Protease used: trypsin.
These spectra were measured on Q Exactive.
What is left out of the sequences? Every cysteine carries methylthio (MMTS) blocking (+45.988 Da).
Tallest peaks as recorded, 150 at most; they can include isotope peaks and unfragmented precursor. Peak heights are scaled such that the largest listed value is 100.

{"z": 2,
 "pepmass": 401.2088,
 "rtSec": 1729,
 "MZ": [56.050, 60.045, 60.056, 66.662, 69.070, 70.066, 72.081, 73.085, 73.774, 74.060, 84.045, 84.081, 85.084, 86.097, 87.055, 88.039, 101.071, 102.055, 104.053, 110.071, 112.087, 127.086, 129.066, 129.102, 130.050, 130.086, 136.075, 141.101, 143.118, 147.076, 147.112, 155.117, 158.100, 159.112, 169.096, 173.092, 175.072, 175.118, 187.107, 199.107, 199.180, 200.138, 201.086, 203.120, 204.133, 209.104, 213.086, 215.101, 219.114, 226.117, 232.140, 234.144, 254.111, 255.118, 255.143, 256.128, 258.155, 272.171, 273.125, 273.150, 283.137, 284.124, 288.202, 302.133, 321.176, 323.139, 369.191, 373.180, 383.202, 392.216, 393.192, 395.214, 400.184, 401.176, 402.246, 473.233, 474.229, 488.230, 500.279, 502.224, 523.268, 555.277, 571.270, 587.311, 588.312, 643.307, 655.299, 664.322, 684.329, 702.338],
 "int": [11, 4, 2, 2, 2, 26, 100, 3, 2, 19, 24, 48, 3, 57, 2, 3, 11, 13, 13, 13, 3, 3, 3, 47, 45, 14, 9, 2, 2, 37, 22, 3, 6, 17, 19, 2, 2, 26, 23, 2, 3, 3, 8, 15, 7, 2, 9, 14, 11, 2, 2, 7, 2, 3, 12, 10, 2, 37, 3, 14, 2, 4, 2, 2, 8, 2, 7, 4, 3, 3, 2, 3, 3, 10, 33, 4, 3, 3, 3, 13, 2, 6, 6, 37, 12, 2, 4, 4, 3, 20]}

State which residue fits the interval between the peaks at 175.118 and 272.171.
It works out to 97.053, which fits proline (P) (residue mass 97.053).

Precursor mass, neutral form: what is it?
800.403 Da, where the mass equals 2 times (m/z − 1.00728).

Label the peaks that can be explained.
y_1 +R at 175.12 | y_2 +P at 272.17 | y_4 +VE at 500.28 | y_5 +S at 587.31 | y_6 +D at 702.34 | b_2 +VD at 215.10 | b_3 +S at 302.13 | y_2-NH3 at 255.14 | y_3-H2O at 383.20 | y_6-H2O at 684.33 | b_3-H2O at 284.12 | a_2 at 187.11 | immonium S at 60.05 | immonium P at 70.07 | immonium V at 72.08 | immonium E-H2O at 84.05 | immonium D at 88.04 | immonium E at 102.06 | immonium R-NH3 at 112.09 | immonium V isotope at 73.09 | y_5 isotope at 588.31

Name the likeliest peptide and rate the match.
VDSVEPR - confident